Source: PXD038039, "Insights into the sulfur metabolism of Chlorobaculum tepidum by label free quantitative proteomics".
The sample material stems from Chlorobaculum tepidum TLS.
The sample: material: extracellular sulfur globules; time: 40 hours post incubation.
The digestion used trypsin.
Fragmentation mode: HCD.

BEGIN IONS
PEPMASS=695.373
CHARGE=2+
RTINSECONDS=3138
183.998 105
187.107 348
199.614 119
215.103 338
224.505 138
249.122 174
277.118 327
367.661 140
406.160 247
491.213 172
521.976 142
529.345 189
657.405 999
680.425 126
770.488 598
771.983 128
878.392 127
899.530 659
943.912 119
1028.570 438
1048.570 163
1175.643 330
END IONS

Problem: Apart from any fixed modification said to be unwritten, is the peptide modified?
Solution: No modification to report.

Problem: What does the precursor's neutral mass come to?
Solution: 1388.731 Da. Working: subtract the proton mass 1.00728 from the m/z, then multiply by 2.

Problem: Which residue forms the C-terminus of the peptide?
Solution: The residue is arginine (R).

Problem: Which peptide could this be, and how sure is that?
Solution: {"DVFEELGAAVLAR": "99%"}

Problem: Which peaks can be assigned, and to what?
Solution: 529.35 [y5], 657.41 [y7], 770.49 [y8], 899.53 [y9], 1028.57 [y10], 1175.64 [y11], 215.10 [b2], 491.21 [b4], 187.11 [a2], 249.12 [int(FE-CO)], 277.12 [int(FE)], 406.16 [int(FEE)]

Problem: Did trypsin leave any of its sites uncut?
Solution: There are none.

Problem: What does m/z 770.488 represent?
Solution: m/z 770.488 is due to y8, that is, the last 8 residues (LGAAVLAR), charge 1+.

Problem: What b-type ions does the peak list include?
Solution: b2 and b4.